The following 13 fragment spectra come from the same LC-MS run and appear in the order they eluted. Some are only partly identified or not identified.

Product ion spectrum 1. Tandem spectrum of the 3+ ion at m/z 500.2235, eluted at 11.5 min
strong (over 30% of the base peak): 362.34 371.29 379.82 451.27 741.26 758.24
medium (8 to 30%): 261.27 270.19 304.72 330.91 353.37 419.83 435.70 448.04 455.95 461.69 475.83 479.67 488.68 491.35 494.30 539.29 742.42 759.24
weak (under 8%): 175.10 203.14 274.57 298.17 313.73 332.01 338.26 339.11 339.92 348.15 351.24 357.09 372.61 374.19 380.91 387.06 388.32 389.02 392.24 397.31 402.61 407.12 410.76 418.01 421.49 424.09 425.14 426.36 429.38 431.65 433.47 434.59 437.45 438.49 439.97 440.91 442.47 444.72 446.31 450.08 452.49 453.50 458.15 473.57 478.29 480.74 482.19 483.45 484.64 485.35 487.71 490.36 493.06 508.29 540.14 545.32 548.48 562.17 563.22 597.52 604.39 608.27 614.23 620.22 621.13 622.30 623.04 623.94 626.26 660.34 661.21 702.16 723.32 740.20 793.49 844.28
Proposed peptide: [TMTpro]-SM[Oxidation]SDPGVS[Phospho]YR, probability 98%
Elemental formula: C53[13C]7H97N14[15N]2O24PS; Precursor error: -0.6 ppm; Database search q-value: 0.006
Ions assigned:
175.10: y1+
270.19: b2++
330.91: y6-H3PO4++ or y5++
379.82: y6++
392.24: b1+
407.12: y3-H3PO4+
419.83: b5++
448.04: b6++
488.68: b7-H2O++
494.30: precursor-H2O+++
539.29: b2+
540.14: b2+ iso1
626.26: b3+
661.21: y5+
741.26: b4+
742.42: b4+ iso1
758.24: y6+
759.24: y6+ iso1

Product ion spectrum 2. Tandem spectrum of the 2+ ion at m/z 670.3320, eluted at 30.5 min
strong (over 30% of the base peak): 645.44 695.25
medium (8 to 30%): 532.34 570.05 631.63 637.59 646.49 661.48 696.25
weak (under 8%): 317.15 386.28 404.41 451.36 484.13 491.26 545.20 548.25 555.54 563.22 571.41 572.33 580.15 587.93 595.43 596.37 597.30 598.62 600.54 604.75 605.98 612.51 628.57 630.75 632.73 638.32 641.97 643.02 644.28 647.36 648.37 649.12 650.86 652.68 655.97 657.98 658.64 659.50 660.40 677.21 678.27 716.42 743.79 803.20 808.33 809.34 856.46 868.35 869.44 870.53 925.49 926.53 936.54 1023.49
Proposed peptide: [TMTpro]-VQIPNS[Phospho]PSN, probability 98%
Elemental formula: C48[13C]7H92N13[15N]2O21P; Precursor error: -0.8 ppm; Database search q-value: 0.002
Ions assigned:
317.15: y3+
404.41: b1+
532.34: b2+
580.15: y5-H2O+
597.30: y6-H3PO4+
645.44: b3+
646.49: b3+ iso1
661.48: precursor-H2O++
678.27: y6-NH3+
695.25: y6+
696.25: y6+ iso1
808.33: y7+
809.34: y7+ iso1
856.46: b5+
925.49: b6-H3PO4+
926.53: b6-H3PO4+ iso1
936.54: y8+

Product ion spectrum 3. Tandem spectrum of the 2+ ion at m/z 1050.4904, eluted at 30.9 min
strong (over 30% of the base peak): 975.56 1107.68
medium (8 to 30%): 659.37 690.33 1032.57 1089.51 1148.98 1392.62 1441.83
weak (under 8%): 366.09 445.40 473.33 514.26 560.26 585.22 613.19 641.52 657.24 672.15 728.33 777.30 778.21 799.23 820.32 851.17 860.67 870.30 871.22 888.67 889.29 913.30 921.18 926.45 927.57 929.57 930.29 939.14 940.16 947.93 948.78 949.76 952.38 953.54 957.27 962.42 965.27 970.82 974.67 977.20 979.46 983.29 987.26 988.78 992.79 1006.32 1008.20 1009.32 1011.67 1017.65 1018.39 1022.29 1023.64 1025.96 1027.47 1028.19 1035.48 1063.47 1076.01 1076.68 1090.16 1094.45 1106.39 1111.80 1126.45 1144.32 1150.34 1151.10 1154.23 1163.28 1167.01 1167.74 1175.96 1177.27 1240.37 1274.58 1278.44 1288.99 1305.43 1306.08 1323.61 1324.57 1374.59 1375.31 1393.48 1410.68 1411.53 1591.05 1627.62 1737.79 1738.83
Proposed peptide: [TMTpro]-PASVS[Phospho]PTTPTSPTEGEAS, probability 98%
Elemental formula: C79[13C]7H140N19[15N]2O37P; Precursor error: +1.4 ppm; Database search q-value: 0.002
Ions assigned:
473.33: b2+
560.26: b3+
641.52: b4-H2O+
659.37: b4+
690.33: y7+
728.33: b5-H3PO4+
777.30: y8+
778.21: y8+ iso1
926.45: b7-H3PO4+
927.57: b7-H3PO4+ iso1
975.56: y10+
1027.47: b8-H3PO4+
1107.68: b8-H2O+
1274.58: y13+
1323.61: b10+
1324.57: b10+ iso1
1392.62: b11-H2O+
1393.48: b11-H2O+ iso1
1410.68: b11+
1411.53: b11+ iso1
1627.62: y16+
1737.79: b14+
1738.83: b14+ iso1

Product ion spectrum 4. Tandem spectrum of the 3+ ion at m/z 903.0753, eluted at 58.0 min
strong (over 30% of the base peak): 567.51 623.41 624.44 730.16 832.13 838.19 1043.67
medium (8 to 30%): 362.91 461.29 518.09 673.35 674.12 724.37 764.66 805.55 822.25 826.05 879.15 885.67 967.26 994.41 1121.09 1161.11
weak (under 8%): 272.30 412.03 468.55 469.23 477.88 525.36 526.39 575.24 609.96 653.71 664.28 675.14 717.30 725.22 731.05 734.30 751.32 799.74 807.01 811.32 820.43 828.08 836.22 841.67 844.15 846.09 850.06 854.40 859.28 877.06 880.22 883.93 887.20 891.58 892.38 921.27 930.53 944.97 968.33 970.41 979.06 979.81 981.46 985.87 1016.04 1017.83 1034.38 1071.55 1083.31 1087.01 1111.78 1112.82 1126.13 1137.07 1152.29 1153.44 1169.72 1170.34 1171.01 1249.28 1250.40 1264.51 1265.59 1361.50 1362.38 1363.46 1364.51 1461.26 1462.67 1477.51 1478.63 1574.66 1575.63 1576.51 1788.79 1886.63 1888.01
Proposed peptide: [TMTpro]-RPPS[Phospho]PDVIVLS[Phospho]DSEQPSS[Phospho]PR, probability 70%; else [TMTpro]-RPPS[Phospho]PDVIVLS[Phospho]DSEQPS[Phospho]SPR, probability 15%; else [TMTpro]-RPPS[Phospho]PDVIVLSDS[Phospho]EQPSS[Phospho]PR, probability 5%
The peaks do not settle the modification site.
Ions assigned (best match):
272.30: y2+
362.91: b4-H3PO4++
461.29: b1+
518.09: b6++ or b7-H3PO4++
525.36: y5-H3PO4+
526.39: y5-H3PO4+ iso1
567.51: b7++
623.41: y5+
673.35: b9++ or y11-NH3++
724.37: b4-H3PO4+
730.16: b10++
751.32: y6+
764.66: b11-H3PO4++
822.25: b4+ or b12-H3PO4++
885.67: y15-H2O++
967.26: y8+
979.06: b14++
994.41: b15-H3PO4++
1169.72: b18-H3PO4++
1249.28: y10+
1250.40: y10+ iso1
1264.51: y11-H3PO4+
1265.59: y11-H3PO4+ iso1
1362.38: y11+
1363.46: y12-H3PO4+
1364.51: y12-H3PO4+ iso1
1574.66: y13+
1575.63: y14-H3PO4+
1576.51: y14-H3PO4+ iso1
1788.79: y15+

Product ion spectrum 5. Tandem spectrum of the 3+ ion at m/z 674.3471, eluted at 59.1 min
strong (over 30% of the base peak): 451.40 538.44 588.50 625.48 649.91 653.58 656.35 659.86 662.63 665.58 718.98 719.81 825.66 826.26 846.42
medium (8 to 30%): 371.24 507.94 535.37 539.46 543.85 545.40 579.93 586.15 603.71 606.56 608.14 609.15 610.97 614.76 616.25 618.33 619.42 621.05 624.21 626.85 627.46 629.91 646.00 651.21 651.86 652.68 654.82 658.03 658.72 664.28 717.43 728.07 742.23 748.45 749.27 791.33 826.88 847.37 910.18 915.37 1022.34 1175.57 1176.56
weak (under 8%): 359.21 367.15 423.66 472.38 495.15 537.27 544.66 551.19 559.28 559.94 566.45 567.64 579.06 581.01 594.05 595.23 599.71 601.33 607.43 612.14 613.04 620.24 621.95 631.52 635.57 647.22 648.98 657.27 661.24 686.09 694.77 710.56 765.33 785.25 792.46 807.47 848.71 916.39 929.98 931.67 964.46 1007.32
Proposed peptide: [TMTpro]-EALVEPASES[Phospho]PRPALA, probability 95%
Elemental formula: C79[13C]7H143N20[15N]2O31P; Precursor error: -0.4 ppm; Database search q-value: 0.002
Ions assigned:
371.24: y4+
588.50: y11++
616.25: b9++
618.33: b3+
619.42: b3+ iso1
624.21: y6+
652.68: y12++
653.58: y13-H3PO4++
717.43: b4+
791.33: y7+
792.46: y7+ iso1
826.26: b12++
846.42: b5+
847.37: b5+ iso1
910.18: b14++
1007.32: y9+
1175.57: y11+
1176.56: y11+ iso1

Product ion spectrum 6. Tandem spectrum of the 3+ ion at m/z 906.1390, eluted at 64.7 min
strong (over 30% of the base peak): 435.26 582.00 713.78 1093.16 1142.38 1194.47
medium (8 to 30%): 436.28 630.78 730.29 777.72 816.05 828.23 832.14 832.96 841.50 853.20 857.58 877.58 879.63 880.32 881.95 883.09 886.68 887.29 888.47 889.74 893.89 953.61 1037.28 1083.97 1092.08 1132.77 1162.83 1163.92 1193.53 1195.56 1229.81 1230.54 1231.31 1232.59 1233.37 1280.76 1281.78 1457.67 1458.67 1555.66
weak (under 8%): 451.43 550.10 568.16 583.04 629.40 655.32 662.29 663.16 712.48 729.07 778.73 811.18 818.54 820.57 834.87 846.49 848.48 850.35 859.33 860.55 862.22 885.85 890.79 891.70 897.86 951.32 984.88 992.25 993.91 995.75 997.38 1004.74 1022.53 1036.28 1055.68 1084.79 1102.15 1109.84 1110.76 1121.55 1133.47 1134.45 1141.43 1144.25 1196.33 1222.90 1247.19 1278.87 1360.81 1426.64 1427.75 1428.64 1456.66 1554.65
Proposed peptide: [TMTpro]-PNLTK[TMTpro]PPS[Phospho]PVTC[Carbamidomethyl]VSDPYR, probability 98%
Elemental formula: C105[13C]14H193N26[15N]4O37PS; Precursor error: -0.0 ppm; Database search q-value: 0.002
Ions assigned:
435.26: y3+
436.28: y3+ iso1
582.00: b5++
629.40: b3+
712.48: b4-H2O+
713.78: b8-H3PO4++
730.29: b4+
777.72: y13++
862.22: b11-H3PO4++
993.91: y14++
995.75: y15-H3PO4++
997.38: y8+
1083.97: b14++
1132.77: b15-H2O++
1162.83: b5+
1163.92: b5+ iso1
1193.53: y10+
1222.90: b17-H3PO4++
1456.66: y13-H3PO4+
1457.67: y12+
1458.67: y12+ iso1
1554.65: y13+

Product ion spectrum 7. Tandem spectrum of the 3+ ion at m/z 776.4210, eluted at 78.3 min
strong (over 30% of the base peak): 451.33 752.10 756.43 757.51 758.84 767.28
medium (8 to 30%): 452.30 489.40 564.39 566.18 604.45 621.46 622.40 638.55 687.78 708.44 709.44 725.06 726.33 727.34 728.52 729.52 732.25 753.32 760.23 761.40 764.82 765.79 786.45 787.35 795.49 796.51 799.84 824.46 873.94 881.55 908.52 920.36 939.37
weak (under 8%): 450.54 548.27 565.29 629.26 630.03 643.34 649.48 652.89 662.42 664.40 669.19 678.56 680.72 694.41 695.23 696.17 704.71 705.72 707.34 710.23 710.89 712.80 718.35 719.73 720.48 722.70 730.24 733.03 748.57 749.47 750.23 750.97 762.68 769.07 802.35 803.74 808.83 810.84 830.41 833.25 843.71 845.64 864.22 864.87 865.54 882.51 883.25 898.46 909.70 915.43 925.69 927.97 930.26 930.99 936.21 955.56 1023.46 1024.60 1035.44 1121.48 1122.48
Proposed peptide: [TMTpro]-PSPGIPTS[Phospho]PSNLSSGLK[TMTpro], probability 75%; else [TMTpro]-PSPGIPTSPS[Phospho]NLSSGLK[TMTpro], probability 20%
The peaks do not settle the modification site.
Ions assigned (best match):
451.33: y1+
452.30: y1+ iso1
489.40: b2+
564.39: y2+
565.29: y2+ iso1
621.46: y3+
622.40: y3+ iso1
638.55: y10-H3PO4++
643.34: b4+
708.44: y4+
709.44: y4+ iso1
756.43: b5+
757.51: b5+ iso1
767.28: b12++
786.45: y12++
795.49: y5+
908.52: y6+
909.70: y6+ iso1
1121.48: b8+
1122.48: b8+ iso1

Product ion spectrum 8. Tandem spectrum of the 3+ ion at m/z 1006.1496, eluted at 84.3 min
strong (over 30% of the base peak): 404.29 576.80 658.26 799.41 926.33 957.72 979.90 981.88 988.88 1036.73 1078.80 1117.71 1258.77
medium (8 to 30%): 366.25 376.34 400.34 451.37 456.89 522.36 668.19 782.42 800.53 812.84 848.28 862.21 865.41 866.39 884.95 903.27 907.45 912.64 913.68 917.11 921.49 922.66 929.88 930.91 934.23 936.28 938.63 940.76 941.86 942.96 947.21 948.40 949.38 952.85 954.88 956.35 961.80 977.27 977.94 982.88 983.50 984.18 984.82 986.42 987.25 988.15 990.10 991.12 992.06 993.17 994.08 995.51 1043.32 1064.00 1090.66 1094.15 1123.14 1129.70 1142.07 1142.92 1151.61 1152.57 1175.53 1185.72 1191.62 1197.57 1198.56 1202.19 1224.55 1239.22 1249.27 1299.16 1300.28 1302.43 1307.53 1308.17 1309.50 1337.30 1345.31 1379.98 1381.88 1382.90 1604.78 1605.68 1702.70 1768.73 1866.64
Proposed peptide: [TMTpro]-VPSYDS[Phospho]FDYEDYPAALPNHK[TMTpro], probability 75%; else [TMTpro]-VPS[Phospho]YDSFDYEDYPAALPNHK[TMTpro], probability 20%
The peaks do not settle the modification site.
Ions assigned (best match):
376.34: a1+ or b4++
400.34: y4++
404.29: b1+
451.37: y1+
456.89: y5++
576.80: y8++
658.26: y9++
782.42: y4-NH3+
799.41: y4+
800.53: y4+ iso1
912.64: y5+
913.68: y5+ iso1
981.88: b13++
983.50: y6+
1036.73: y7-H2O+
1151.61: y8+
1197.57: b8-H3PO4+
1198.56: b8-H3PO4+ iso1
1258.77: y18++
1307.53: y19++
1604.78: b11-H3PO4+
1702.70: b11+

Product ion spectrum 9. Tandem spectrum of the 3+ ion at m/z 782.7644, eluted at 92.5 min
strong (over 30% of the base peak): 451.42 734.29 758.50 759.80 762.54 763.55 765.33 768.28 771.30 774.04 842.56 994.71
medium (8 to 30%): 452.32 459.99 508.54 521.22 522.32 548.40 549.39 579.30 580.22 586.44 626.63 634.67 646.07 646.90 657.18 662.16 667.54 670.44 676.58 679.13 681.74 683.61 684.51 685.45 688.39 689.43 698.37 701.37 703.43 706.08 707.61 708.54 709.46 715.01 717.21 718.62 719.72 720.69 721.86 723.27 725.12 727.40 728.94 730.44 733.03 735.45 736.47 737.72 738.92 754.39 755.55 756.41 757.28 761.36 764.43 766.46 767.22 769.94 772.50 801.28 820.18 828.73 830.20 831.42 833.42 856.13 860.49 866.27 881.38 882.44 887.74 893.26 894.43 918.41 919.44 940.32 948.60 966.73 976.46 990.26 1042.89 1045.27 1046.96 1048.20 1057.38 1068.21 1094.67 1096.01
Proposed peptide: [TMTpro]-SLSSPTVTLS[Phospho]APLEGAK[TMTpro], probability 25%; else [TMTpro]-SLSSPTVT[Phospho]LSAPLEGAK[TMTpro], probability 15%; else [TMTpro]-SLSS[Phospho]PTVTLSAPLEGAK[TMTpro], probability 10%
The peaks do not settle the modification site.
Ions assigned (best match):
451.42: y1+
452.32: y1+ iso1
522.32: y2+
579.30: y3+
708.54: y4+
758.50: b5-H2O+
763.55: b12++
771.30: b13-H3PO4++
820.18: b13++
948.60: b16++ or a7+
976.46: b7+

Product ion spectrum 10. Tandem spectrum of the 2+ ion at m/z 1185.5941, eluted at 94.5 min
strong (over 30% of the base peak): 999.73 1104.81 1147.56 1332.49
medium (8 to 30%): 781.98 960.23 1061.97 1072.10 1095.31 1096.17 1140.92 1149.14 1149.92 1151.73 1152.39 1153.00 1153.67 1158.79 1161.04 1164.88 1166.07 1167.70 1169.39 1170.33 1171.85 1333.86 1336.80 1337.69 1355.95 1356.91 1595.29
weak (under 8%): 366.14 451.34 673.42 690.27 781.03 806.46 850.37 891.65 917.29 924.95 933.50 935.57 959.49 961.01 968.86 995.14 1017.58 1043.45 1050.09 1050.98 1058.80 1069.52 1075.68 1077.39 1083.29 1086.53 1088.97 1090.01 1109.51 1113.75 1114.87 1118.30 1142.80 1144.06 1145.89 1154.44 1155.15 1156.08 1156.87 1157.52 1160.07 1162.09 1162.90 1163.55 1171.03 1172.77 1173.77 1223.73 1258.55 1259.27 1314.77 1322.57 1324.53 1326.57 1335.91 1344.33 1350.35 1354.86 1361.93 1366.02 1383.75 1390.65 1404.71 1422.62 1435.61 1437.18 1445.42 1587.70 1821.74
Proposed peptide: [TMTpro]-SLS[Phospho]FEM[Oxidation]QPDELLEK[TMTpro], probability 45%; else [TMTpro]-S[Phospho]LSFEM[Oxidation]QPDELLEK[TMTpro], probability 35%
The peaks do not settle the modification site.
Ions assigned (best match):
451.34: y1+
806.46: y4+
850.37: b5-H3PO4+
933.50: y12++
935.57: y5+
1077.39: b6-H2O+
1095.31: b6+
1147.56: y7+
1223.73: b7+
1337.69: b9-H3PO4+
1404.71: y9-H2O+
1422.62: y9+
1435.61: b9+
1821.74: b13-H3PO4+

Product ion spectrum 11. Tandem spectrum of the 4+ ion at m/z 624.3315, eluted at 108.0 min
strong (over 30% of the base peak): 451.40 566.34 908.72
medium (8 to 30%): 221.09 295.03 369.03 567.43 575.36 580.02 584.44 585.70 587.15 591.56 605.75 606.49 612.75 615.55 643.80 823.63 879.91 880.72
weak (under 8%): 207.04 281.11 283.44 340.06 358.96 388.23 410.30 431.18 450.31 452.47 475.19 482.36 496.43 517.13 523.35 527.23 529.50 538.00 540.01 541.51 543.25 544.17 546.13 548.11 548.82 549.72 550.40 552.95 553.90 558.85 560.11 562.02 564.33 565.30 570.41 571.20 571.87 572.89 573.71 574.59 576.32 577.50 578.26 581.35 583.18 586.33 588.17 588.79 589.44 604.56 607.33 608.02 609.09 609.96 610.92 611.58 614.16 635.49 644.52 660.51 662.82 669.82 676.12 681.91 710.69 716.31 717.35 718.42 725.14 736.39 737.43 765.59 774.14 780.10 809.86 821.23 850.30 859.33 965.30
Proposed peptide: [TMTpro]-SLSTSGES[Phospho]LYHVLGLDK[TMTpro], probability 30%; else [TMTpro]-SLSTS[Phospho]GESLYHVLGLDK[TMTpro], probability 30%; else [TMTpro]-SLS[Phospho]TSGESLYHVLGLDK[TMTpro], probability 10%; else [TMTpro]-SLST[Phospho]SGESLYHVLGLDK[TMTpro], probability 10%
The peaks do not settle the modification site.
Ions assigned (best match):
369.03: y4++
451.40: y1+
452.47: y1+ iso1
566.34: y2+
736.39: y4+
737.43: y4+ iso1
823.63: b12++
879.91: b13++
908.72: b14++

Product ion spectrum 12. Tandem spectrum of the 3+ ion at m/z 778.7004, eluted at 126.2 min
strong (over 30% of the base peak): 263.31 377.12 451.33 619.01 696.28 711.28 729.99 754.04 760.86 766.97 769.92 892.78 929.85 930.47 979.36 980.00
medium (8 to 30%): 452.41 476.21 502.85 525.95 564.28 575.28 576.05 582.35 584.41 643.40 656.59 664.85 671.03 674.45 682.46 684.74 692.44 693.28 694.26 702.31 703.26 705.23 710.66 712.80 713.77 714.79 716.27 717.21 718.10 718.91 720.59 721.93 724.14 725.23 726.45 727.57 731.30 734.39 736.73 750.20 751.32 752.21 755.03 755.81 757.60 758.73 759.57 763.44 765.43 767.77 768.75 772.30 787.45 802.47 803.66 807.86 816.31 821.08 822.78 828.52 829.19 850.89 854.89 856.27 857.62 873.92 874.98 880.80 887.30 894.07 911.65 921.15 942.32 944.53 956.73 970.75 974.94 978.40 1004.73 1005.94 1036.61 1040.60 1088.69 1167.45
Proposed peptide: [TMTpro]-ELEQMDVSS[Phospho]EVNIVNPF, probability 55%; else [TMTpro]-ELEQMDVS[Phospho]SEVNIVNPF, probability 30%
The peaks do not settle the modification site.
Ions assigned (best match):
263.31: y2+
377.12: y3+
476.21: y4+
619.01: b8++
702.31: b9++
703.26: y6+
766.97: b10++
802.47: y7+
803.66: y7+ iso1
816.31: b11++
929.85: b13++
979.36: b14++

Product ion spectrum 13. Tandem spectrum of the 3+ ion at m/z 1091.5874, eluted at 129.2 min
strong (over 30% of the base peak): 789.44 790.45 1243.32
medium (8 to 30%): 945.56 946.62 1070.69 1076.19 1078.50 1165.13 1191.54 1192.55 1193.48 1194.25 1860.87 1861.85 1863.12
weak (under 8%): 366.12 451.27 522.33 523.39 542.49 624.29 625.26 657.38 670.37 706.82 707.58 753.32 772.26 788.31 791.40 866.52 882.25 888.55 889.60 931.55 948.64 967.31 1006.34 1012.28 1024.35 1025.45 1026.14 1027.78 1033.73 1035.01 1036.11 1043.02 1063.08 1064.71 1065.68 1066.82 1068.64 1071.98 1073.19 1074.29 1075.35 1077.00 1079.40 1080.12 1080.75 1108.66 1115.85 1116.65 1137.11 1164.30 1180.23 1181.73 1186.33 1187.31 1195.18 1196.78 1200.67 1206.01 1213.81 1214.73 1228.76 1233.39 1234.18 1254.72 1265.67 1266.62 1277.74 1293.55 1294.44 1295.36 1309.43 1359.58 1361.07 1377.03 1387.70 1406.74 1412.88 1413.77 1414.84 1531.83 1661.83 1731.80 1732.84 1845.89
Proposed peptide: [TMTpro]-PAS[Phospho]PPPFLPATAEAEPAEGLGVPGLAK[TMTpro], probability 99%
Elemental formula: C135[13C]14H237N30[15N]4O45P; Precursor error: +0.4 ppm; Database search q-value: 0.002
Ions assigned:
451.27: y1+
522.33: y2+
523.39: y2+ iso1
789.44: y5+
790.45: y5+ iso1
866.52: b14++
888.55: y6+
889.60: y6+ iso1
945.56: y7+
1070.69: b18-H2O++
1078.50: b7+
1079.40: b7+ iso1
1191.54: b8+
1192.55: b8+ iso1
1359.58: b10+
1412.88: y12+
1413.77: y12+ iso1
1531.83: b12+
1731.80: b14+
1860.87: b15+

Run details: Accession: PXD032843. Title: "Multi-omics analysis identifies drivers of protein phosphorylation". The analysed material came from Mus musculus. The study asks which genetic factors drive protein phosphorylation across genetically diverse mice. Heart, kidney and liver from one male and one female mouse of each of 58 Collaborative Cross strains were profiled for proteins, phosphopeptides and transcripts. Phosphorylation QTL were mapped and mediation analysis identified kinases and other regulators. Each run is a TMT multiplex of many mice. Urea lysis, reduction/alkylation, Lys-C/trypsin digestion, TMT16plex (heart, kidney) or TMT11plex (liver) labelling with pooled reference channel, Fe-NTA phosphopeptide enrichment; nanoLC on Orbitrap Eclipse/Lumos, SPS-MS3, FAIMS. Digest: trypsin. Fragmentation used: CID. Fragment tolerance: 0.5 m/z.